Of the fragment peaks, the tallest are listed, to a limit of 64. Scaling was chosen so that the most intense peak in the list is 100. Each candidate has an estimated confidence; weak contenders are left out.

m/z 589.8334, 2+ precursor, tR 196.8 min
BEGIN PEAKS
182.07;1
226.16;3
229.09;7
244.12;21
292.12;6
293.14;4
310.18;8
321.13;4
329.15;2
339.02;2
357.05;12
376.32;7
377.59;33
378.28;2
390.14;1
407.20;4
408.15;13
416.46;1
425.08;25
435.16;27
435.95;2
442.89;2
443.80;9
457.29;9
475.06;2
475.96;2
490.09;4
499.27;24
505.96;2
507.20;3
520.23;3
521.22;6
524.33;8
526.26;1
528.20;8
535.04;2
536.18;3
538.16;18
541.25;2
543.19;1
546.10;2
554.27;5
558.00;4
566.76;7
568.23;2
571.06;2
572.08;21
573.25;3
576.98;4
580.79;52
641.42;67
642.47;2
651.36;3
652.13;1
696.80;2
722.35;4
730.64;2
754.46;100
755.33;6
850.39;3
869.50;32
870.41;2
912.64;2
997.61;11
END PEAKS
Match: (tmt)-VQALLDQY
Confidence: 99%
Chemical formula: C51[13C]4H88N11[15N]O16
Monoisotopic mass: 1177.6546 Da
Intensity explained: 61%
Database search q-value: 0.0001
From protein: Catalase (Cat, P04762)
Cleavage: one end was not made by the enzyme
Stretches of unproven order: none
Fragment annotation:
BEGIN PEAKS
182.07;1 (y1)
226.16;3 (unknown)
229.09;7 (unknown)
244.12;21 (unknown)
292.12;6 (y2-18)
293.14;4 (unknown)
310.18;8 (y2)
321.13;4 (unknown)
329.15;2 (b1)
339.02;2 (unknown)
357.05;12 (unknown)
376.32;7 (unknown)
377.59;33 (unknown)
378.28;2 (unknown)
390.14;1 (unknown)
407.20;4 (y3-18)
408.15;13 (y3-17)
416.46;1 (unknown)
425.08;25 (y3)
435.16;27 (unknown)
435.95;2 (unknown)
442.89;2 (unknown)
443.80;9 (unknown)
457.29;9 (b2)
475.06;2 (unknown)
475.96;2 (unknown)
490.09;4 (unknown)
499.27;24 (unknown)
505.96;2 (unknown)
507.20;3 (unknown)
520.23;3 (y4-18)
521.22;6 (y4-17)
524.33;8 (unknown)
526.26;1 (unknown)
528.20;8 (b3)
535.04;2 (unknown)
536.18;3 (unknown)
538.16;18 (y4)
541.25;2 (unknown)
543.19;1 (unknown)
546.10;2 (unknown)
554.27;5 (unknown)
558.00;4 (unknown)
566.76;7 (unknown)
568.23;2 (unknown)
571.06;2 (unknown)
572.08;21 (unknown)
573.25;3 (unknown)
576.98;4 (unknown)
580.79;52 (prec-18^2)
641.42;67 (b4)
642.47;2 (b4+i)
651.36;3 (y5)
652.13;1 (unknown)
696.80;2 (unknown)
722.35;4 (y6)
730.64;2 (unknown)
754.46;100 (b5)
755.33;6 (b5+i)
850.39;3 (y7)
869.50;32 (b6)
870.41;2 (b6+i)
912.64;2 (unknown)
997.61;11 (b7)
END PEAKS

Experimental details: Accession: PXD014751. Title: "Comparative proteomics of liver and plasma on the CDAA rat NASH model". Origin (species): Rattus norvegicus. Recorded for this sample: strain: Han Wistar (RjHan:WI); time: 12 weeks on diet; diet: CDAA and CSAA animals mixed in one TMT plex. Digestion enzyme: trypsin. Instrument and fragmentation method: Orbitrap Fusion Lumos, CID. Fragment tolerance: 0.5 m/z.